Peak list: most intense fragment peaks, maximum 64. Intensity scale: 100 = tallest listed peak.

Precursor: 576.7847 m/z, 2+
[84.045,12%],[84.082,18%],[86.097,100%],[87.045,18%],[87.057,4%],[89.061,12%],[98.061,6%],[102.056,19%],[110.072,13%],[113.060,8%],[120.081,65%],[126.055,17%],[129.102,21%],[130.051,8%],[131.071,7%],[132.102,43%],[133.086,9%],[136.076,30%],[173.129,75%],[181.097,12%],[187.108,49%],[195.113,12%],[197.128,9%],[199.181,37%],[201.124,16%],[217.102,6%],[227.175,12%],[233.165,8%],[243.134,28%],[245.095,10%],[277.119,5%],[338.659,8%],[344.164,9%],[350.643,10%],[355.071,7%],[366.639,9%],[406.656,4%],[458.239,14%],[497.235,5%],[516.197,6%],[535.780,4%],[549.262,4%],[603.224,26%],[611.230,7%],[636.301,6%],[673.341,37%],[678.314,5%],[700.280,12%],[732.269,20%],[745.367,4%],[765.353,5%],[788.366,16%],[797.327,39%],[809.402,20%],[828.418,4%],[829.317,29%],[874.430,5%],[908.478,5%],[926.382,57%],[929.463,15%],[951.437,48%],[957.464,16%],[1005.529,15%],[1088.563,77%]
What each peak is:
m/z 132.102: y1
m/z 809.402: y7
m/z 908.478: y8
m/z 1005.529: y9
m/z 245.095: b2
m/z 344.164: b3
m/z 745.367: b7
m/z 243.134: y2-H2O
m/z 181.097: b2-CH4SO
m/z 874.430: b8-H2O
m/z 957.464: b9-CH4SO
m/z 217.102: a2
m/z 84.045: immonium E-H2O
m/z 84.082: immonium K-NH3
m/z 86.097: immonium L/I
m/z 102.056: immonium E
m/z 120.081: immonium F
Peptide candidates: {"M[+15.9949]PVTKGDFEL": 0.99}
PTMs: oxidation on M1 | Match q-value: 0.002 | Organism: Homo sapiens | Neutral mass: 1151.555 Da

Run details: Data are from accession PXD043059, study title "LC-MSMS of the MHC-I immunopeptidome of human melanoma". Source species: Homo sapiens. Data were acquired on peptides that had not been treated with a protease. Data acquired on orbitrap.